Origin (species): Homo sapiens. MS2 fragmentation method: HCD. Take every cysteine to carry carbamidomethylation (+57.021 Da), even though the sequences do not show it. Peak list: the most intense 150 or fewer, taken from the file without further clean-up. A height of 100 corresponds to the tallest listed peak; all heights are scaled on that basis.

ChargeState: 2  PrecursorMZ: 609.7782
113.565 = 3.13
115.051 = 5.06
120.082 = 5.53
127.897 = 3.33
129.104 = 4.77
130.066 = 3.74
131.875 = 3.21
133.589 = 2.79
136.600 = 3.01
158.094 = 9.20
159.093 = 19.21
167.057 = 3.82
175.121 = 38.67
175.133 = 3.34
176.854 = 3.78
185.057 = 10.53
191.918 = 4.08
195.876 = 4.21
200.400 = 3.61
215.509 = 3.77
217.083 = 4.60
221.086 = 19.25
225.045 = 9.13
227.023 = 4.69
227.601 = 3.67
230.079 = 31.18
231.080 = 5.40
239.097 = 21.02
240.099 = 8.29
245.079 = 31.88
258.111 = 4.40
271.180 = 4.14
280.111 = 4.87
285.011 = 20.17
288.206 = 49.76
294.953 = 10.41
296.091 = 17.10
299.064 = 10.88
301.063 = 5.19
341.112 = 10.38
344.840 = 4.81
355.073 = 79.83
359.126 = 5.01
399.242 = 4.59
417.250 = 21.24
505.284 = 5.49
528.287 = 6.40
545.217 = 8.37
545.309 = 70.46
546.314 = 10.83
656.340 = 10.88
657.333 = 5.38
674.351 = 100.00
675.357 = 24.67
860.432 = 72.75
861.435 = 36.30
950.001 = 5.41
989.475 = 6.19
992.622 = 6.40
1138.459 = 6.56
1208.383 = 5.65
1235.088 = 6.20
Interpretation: GGDEWEQEIR (confidence 0.99)
PTMs: none | Theoretical neutral mass: 1217.5313 Da | Cleavages seen: 8 of 9 | Measured neutral mass: 1217.542 Da | Stretches of unproven order: none
Marked peaks: b2 (115.05), y1-NH3 (158.09), imm. W (159.09), y1 (175.12), internal DE-CO (217.08), b3 (230.08), b3 isotope (231.08), internal EQ-H2O (240.10), internal DE (245.08), internal EQ (258.11), y2-NH3 (271.18), y2 (288.21), b4-H2O (341.11), b4 (359.13), y3-H2O (399.24), y3 (417.25), y4-NH3 (528.29), y4 (545.31), y4 isotope (546.31), y5-H2O (656.34), y5-NH3 (657.33), y5 (674.35), y5 isotope (675.36), y6 (860.43), y6 isotope (861.44), y7 (989.48)